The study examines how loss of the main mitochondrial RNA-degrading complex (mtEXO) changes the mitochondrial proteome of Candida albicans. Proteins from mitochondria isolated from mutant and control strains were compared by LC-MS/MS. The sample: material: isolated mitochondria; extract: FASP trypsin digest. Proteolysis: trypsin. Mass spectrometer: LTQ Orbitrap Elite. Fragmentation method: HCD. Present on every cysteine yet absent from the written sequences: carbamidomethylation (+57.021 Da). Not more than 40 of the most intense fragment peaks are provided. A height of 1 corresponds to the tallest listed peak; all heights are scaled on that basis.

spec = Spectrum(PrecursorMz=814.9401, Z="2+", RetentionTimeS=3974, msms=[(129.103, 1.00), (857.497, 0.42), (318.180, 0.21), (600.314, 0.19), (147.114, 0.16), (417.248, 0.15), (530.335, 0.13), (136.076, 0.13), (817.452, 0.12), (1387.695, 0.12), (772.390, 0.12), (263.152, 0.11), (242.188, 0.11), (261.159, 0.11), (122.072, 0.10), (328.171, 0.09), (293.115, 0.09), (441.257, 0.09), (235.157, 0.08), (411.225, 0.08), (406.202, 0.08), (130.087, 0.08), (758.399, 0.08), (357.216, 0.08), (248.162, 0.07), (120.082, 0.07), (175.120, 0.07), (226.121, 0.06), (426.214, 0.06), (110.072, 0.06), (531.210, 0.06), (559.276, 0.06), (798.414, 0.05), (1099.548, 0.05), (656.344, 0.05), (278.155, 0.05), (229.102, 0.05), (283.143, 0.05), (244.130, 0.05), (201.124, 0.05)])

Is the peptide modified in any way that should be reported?
None to report.

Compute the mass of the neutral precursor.
Mass (neutral) 1627.866 Da, computed as (m/z − 1.00728) × 2.

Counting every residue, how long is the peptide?
15 residues.

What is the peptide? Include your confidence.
{"IKDSDNVPMVLVGNK": "confident, 99%"}

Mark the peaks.
| m/z | ion |
|---|---|
| 129.103 | y1-H2O |
| 857.497 | y8 |
| 318.180 | y3 |
| 147.114 | y1 |
| 417.248 | y4 |
| 530.335 | y5 |
| 1387.695 | y13 |
| 772.390 | b7 |
| 242.188 | b2 |
| 261.159 | y2 |
| 328.171 | internal VPM |
| 441.257 | internal PMVL |
| 130.087 | y1-NH3 |
| 758.399 | y14++ |
| 357.216 | b3 |
| 426.214 | b8-H2O++ |
| 559.276 | b5 |
| 1099.548 | b10 |
| 229.102 | internal PM |
| 244.130 | y2-NH3 |

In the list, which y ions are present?
y1, y2, y3, y4, y5, y8, y13 and y14.